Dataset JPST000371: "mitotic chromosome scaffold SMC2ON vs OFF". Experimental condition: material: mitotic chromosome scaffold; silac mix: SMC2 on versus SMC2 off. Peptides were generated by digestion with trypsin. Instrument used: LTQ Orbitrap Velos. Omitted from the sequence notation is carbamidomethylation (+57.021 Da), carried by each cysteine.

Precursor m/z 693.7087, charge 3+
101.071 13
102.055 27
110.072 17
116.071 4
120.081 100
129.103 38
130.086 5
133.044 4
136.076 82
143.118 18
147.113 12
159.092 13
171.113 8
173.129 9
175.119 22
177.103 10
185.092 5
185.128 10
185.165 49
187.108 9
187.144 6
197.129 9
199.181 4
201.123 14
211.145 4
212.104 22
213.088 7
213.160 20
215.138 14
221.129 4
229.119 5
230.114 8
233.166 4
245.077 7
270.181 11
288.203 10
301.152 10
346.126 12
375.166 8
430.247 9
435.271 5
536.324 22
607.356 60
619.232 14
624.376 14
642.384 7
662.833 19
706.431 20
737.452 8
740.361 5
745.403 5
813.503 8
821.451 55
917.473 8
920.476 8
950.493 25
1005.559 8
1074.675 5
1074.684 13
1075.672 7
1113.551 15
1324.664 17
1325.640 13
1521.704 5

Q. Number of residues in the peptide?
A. 19 residues long.

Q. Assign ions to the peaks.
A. y(1) +R (175.119), y(2) +L (288.203), y(3) +F (435.271), y(4) +T (536.324), y(5) +A (607.356), y(6) +V (706.431), y(7) +D (821.451), y(8) +E (950.493), y(9) +Y (1113.551), y(11) +PN (1324.664), y(11)²⁺ (662.833), b(2) +LV (213.160), b(3) +G (270.181), b(7) (642.384), b(7)-H2O (624.376), b(8)-H2O (737.452), a(2) (185.165), GL-CO internal (143.118), GL internal (171.113), LS-CO internal (173.129), TL-CO internal (187.144), TL-H2O internal (197.129), LS internal (201.123), LP internal (211.145), PN internal (212.104), TL internal (215.138), ED internal (245.077), PNY internal (375.166), PNYED internal (619.232), E immonium (102.055), F immonium (120.081), Y immonium (136.076)

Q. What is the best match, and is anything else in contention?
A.
  LVGLSATLPNYEDVATFLR [99%]

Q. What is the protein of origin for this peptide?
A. Activating signal cointegrator 1 complex subunit 3 (SNRNP200, A0A8V0Z655), residues 648 to 666.

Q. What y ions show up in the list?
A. y1, y2, y3, y4, y5, y6, y7, y8, y9 and y11.